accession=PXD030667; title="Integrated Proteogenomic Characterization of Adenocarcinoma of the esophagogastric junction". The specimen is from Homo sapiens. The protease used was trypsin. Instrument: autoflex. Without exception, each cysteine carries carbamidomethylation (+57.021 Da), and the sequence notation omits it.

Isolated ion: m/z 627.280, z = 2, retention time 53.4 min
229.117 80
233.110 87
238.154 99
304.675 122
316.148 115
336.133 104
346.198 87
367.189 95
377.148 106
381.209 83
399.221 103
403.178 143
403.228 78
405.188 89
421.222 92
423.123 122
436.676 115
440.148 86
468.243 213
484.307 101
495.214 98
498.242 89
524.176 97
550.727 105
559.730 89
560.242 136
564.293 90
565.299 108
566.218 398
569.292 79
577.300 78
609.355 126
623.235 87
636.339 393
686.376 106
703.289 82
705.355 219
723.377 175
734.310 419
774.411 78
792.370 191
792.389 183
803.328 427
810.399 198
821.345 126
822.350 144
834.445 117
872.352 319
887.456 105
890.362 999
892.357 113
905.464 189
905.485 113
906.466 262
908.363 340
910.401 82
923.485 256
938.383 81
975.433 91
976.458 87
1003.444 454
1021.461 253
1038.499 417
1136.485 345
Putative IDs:
1. TPSLS(+79.97)PASSLDV (prob. 60%)
2. T(+79.97)PSLSPASSLDV (prob. 30%)
3. PTSLS(+79.97)PASSLDV (prob. 10%)
Source protein: Echinoderm microtubule-associated protein-like 3 (EML3, Q32P44); Location: 885-896; Protein's organism: Homo sapiens; Observed mass: 1252.545 Da
Explained peaks (first sequence): b9-H2O 890.36, b10-H2O 1003.44, b8-H2O 803.33, b7 734.31, b11-H3PO4 1038.50, b5 566.22, b7-H3PO4 636.34, b11 1136.49, b9 908.36, b10-H3PO4 923.49, b10 1021.46, b5-H3PO4 468.24, b9-H3PO4 810.40, b8-H3PO4 723.38, internal SSLD 403.18, b8 821.35, internal S(+79.97)PAS 423.12, internal SLD 316.15, b6-H3PO4 565.30, b4 399.22, y3 346.20, y2 233.11, b4-H2O 381.21, internal LD 229.12